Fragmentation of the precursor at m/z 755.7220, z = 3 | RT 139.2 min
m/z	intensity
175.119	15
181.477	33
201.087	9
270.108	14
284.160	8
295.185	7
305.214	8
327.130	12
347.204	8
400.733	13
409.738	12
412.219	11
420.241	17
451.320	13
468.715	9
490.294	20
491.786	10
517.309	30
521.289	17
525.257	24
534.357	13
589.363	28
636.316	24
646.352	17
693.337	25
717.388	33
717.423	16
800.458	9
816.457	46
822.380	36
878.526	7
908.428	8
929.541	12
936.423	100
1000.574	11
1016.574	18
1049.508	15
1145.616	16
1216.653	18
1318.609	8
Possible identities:
1. [TMTpro]-DTN[Deamidated]GENIAESLVAEGLATR (prob. 99%)
Mass error: -0.7 ppm
Explained intensity: 64%
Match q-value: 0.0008
Observed mass: 2264.144 Da
Annotated peaks:
175.119	15	y1
181.477	33	?
201.087	9	int. AE
270.108	14	?
284.160	8	?
295.185	7	?
305.214	8	intact tag
327.130	12	?
347.204	8	y3
400.733	13	?
409.738	12	?
412.219	11	?
420.241	17	b1
451.320	13	?
468.715	9	?
490.294	20	?
491.786	10	?
517.309	30	y5
521.289	17	b2
525.257	24	?
534.357	13	?
589.363	28	?
636.316	24	b3
646.352	17	y6
693.337	25	b4
717.388	33	y7
717.423	16	?
800.458	9	?
816.457	46	y8
822.380	36	b5
878.526	7	?
908.428	8	a6
929.541	12	y9
936.423	100	b6
1000.574	11	?
1016.574	18	y10
1049.508	15	b7
1145.616	16	y11
1216.653	18	y12
1318.609	8	b10-18

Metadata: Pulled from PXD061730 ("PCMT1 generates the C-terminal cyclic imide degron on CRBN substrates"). Organisms in this study: Homo sapiens and Mus musculus. Recorded for this sample: run type: fraction series; material: hippocampus; tmt channels: wild type and Crbn knockout mice (4 each); fraction: 14. Proteolysis was carried out with trypsin. The spectra come from Orbitrap Eclipse, and fragmentation was by HCD.